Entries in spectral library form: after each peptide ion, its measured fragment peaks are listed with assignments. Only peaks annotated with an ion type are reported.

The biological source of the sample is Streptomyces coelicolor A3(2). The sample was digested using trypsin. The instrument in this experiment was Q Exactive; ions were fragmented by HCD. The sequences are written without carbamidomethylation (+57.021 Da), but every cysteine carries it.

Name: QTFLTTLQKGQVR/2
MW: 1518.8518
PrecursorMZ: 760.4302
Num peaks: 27
101.07 11 a1
120.08 84 imm F
175.12 25 y1
202.12 12 a2
212.10 40 b2-H2O
213.09 11 b2-NH3
215.14 10 internal LT
221.13 11 internal TF-CO
230.11 40 b2
249.12 9 internal TF
359.17 33 b3-H2O
377.18 22 b3
459.26 44 y4
472.25 9 b4-H2O
473.24 9 b4-NH3
515.80 12 y9++
587.36 38 y5
645.87 15 y11++
698.39 10 y6-NH3
715.42 53 y6
751.42 35 prec-H2O++
751.92 49 prec-NH3++
828.50 45 y7
929.54 66 y8
1030.59 100 y9
1143.67 38 y10
1290.74 28 y11
Confidence in the match: 0.99